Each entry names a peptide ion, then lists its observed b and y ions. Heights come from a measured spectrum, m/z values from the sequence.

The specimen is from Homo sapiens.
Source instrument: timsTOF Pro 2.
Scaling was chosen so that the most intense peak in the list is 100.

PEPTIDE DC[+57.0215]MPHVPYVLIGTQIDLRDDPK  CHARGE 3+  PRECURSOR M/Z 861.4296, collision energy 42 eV
244.1656	62 y2
276.0649	29 b2
407.1053	13 b3
500.7044	18 b8^2
550.2908	13 y9^2
606.7806	62 b10^2
641.2170	67 b5
685.8674	66 y12^2
740.2855	76 b6
743.4046	14 y6
858.4316	34 y7
862.9286	68 b15^2
922.0016	56 y16^2
971.5358	27 y17^2
1000.4016	13 b8
1088.5917	30 y19^2
1099.4700	100 b9
1170.0615	100 b20^2
1212.5540	41 b10
1325.6381	41 b11
1370.7274	14 y12
1382.6595	43 b12

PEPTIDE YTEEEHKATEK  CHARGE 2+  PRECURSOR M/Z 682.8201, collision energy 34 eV
265.1183	38 b2
394.1609	100 b3
448.2402	94 y4
523.2035	83 b4
576.3351	17 y5
713.3940	16 y6
842.4366	80 y7
917.4000	22 b7
971.4792	100 y8
1089.4847	75 b9
1100.5219	17 y9
1218.5273	39 b10

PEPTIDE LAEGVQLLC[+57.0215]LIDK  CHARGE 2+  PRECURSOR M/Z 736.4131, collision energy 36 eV
262.1397	37 y2
314.1711	17 b3
371.1925	87 b4
375.2238	66 y3
470.2609	43 b5
488.3079	16 y4
598.3195	37 b6
648.3385	100 y5
711.4036	47 b7
761.4226	83 y6
874.5067	36 y7
1002.5652	96 y8
1101.6337	53 y9
1158.6552	30 y10
1287.6978	33 y11
1358.7349	80 y12

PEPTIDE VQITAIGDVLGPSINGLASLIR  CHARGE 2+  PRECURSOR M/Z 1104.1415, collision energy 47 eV
341.2183	8 b3
442.2660	16 b4
488.3191	7 y4
513.3031	100 b5
559.3562	93 y5
626.3872	56 b6
672.4403	70 y6
683.4086	18 b7
729.4617	30 y7
798.4356	15 b8
843.5047	19 y8
897.5040	79 b9
956.5887	22 y9
1010.5881	8 b10
1043.6207	8 y10
1067.6095	17 b11
1140.6736	26 y11
1197.6949	86 y12
1310.7791	41 y13
1409.8475	7 y14
1524.8744	23 y15
1581.8959	34 y16
1694.9800	41 y17

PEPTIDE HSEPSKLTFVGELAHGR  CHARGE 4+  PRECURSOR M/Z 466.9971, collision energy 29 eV
220.6219	43 y4^2
225.0982	70 b2
333.6639	41 b6^2
354.1408	45 b3
369.1993	80 y3
370.1959	43 y7^2
419.7301	98 y8^2
440.2365	32 y4
451.1936	10 b4
538.2256	52 b5
553.3205	100 y5
682.3631	51 y6
739.3846	50 y7
838.4530	45 y8
985.5214	20 y9
1199.6531	20 y11

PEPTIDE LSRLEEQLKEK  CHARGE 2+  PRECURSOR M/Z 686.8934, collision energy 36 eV
276.1554	49 y2
357.2245	61 b3
404.2504	100 y3
645.3930	55 y5
969.5364	20 b8
1097.6313	55 b9

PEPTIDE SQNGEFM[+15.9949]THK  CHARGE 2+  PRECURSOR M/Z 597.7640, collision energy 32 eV
284.1717	32 y2
330.1408	50 b3
532.2548	100 y4
679.3232	82 y5
865.3873	79 y7
979.4302	19 y8